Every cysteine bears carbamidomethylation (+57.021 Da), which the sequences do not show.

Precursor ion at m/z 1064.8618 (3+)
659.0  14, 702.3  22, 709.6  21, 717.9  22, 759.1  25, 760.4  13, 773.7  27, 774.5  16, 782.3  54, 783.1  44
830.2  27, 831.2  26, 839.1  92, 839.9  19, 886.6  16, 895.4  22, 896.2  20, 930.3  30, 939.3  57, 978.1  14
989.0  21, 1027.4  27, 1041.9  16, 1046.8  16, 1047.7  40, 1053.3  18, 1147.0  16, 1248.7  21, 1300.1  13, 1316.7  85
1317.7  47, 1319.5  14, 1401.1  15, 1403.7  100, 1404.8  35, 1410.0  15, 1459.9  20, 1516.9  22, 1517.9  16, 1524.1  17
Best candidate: NNGGGHLNHSLFWELLSPNSEEKGTVVEK (90%)
Modifications: none
Formula: C140H214N40O46
Calculated monoisotopic mass: 3191.5636 Da
Mass error: -0.0 ppm
Intensity explained: 65%
Cleavages seen: 12 of 28
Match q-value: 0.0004
Protein match: Superoxide dismutase [Mn/Fe] 1 (sodA, P0A0J1)
Stretches of unproven order: G3-H9, S10-L11, P18-E22, K23-V26, V27-E28
Annotation:
ion	m/z
y7+	760.4
y12+	1316.7
y13+	1403.7
y14+	1516.9
y14++	759.1
y18++	1046.8
y20++	1147.0
y27+++	989.0
b12+	1248.7
b13++	717.9
b14++	782.3
b15++	839.1
b16++	895.4
b17++	939.3
b26++	1410.0
b28++	1524.1
b15-H2O++	830.2
y12++ or b18+++	659.0
b16-H2O++ or y23+++	886.6
y12+ iso1	1317.7
y13+ iso1	1404.8
y14+ iso1	1517.9

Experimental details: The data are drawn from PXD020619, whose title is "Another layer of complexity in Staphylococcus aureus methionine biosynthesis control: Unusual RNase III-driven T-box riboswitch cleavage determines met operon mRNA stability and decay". Sample source (organism): Staphylococcus aureus subsp. aureus str. Newman. Sample details: strain: Newman; material: cells; medium: chemically defined medium without methionine; treatment: methionine addition after methionine deprivation; dose: 10 mM methionine. Digestion protease: trypsin. Fragments were measured at unit resolution, so match them within 0.5 m/z.